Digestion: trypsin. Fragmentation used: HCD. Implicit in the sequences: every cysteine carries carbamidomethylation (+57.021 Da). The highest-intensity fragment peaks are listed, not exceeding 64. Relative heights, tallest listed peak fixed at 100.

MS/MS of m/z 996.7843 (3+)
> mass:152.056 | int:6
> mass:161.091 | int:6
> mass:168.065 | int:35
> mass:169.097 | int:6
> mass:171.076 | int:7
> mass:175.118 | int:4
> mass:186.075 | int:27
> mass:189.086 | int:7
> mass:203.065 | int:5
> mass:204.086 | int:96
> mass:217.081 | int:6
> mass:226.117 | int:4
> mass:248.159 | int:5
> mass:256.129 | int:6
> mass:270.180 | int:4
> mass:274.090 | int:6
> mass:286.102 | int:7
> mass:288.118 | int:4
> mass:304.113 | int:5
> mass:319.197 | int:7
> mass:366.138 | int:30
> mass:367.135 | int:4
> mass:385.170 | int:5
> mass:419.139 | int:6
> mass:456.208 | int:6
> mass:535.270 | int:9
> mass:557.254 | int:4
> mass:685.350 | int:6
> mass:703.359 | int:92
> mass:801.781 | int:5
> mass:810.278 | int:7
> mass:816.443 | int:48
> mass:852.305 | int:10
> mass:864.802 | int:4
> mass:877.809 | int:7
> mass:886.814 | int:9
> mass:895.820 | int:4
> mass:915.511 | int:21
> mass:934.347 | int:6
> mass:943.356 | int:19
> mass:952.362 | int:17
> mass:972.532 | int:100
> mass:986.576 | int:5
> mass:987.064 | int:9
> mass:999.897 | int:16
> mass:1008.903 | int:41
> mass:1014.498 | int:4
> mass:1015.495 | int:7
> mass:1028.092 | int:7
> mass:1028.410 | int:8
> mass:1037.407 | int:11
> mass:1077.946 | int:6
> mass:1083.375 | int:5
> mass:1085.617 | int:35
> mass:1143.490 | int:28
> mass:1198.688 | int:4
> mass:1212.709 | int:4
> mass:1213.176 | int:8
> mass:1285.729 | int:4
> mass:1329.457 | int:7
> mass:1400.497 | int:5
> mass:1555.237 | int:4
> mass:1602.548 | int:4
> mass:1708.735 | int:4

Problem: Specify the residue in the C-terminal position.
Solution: Lysine (K).

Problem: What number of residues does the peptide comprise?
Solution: It contains 29 residues.

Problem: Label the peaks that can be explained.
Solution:
248.159 y2
319.197 y3
535.270 y5
703.359 y7
816.443 y8
915.511 y9
972.532 y10
1085.617 y11
1285.729 y13
189.086 b2
304.113 b3
419.139 b4
1329.457 b12
1400.497 b13
1602.548 b15
801.781 b15(2+)
852.305 b16(2+)
895.820 b17(2+)
952.362 b18(2+)
1008.903 b19(2+)
1037.407 b20(2+)
1143.490 b22(2+)
685.350 y7-H2O
171.076 b2-H2O
286.102 b3-H2O
886.814 b17-H2O(2+)
943.356 b18-H2O(2+)
999.897 b19-H2O(2+)
1028.410 b20-H2O(2+)
1077.946 b21-H2O(2+)
161.091 a2
169.097 PA internal
203.065 SD internal
217.081 DT internal
256.129 PAS internal
270.180 LGV internal
288.118 ASE internal
385.170 PASE internal
456.208 PASEA internal
557.254 PASEAT internal

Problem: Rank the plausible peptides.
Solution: TSDDTPNHGCEDASDTSLLGVLPASEATK - confident, 99%

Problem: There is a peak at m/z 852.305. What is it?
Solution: At m/z 852.305 the ion is b16(2+), which denotes the first 16 residues (TSDDTPNHGCEDASDT), charge 2+.